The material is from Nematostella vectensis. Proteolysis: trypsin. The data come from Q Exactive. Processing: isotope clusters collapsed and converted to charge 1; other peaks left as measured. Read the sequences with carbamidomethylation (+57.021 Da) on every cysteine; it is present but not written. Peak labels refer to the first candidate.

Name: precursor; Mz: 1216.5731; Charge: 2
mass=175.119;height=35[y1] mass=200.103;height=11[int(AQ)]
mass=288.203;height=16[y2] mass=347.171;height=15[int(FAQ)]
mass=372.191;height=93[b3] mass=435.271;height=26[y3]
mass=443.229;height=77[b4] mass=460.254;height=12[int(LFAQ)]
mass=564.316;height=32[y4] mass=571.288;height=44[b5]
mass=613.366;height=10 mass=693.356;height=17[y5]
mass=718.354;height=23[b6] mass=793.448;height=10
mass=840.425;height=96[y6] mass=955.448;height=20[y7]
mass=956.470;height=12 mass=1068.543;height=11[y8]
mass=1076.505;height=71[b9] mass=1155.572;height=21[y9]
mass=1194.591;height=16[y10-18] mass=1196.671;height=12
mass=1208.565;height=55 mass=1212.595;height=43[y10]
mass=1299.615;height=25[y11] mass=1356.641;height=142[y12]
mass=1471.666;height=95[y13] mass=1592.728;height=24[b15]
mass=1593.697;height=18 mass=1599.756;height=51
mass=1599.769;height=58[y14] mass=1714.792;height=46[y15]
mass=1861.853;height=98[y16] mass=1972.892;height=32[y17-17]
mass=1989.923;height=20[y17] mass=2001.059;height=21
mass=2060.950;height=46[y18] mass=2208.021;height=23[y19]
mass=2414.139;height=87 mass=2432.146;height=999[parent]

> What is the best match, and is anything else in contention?
(pyro)-QLFAQFDKDGSGSLDFEEFLR (99%)

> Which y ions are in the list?
y1, y2, y3, y4, y5, y6, y7, y8, y9, y10, y11, y12, y13, y14, y15, y16, y17, y18 and y19.

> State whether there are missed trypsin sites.
The peptide has 1, after K8.

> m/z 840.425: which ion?
m/z 840.425 corresponds to y6, i.e. the last 6 residues (FEEFLR), charge 1+.

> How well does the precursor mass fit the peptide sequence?
The m/z calculates to 1216.5739, so the error is -0.6 ppm.